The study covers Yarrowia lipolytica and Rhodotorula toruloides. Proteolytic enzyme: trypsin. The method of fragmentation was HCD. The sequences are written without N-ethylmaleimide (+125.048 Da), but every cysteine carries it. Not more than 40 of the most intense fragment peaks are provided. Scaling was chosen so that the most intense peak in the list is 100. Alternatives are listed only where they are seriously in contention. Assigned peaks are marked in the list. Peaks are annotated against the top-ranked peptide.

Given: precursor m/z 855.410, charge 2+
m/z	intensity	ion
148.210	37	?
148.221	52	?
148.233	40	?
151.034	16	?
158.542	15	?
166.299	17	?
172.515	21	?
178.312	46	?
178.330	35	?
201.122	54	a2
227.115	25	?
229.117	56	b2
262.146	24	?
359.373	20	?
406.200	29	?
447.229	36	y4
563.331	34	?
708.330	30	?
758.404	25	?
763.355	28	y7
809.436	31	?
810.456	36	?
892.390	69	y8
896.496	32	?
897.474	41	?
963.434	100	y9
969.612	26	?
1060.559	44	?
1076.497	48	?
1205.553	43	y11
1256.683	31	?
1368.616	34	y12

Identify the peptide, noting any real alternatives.
VELYELAENAMGQSR
How sure: 0.99

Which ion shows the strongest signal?
m/z 963.434 = y9; the last 9 residues (AENAMGQSR), charge 1+.

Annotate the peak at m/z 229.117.
Identity of m/z 229.117: b2 - the first 2 residues (VE), charge 1+.

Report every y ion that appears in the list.
y4, y7, y8, y9, y11 and y12.

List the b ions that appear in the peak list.
b2.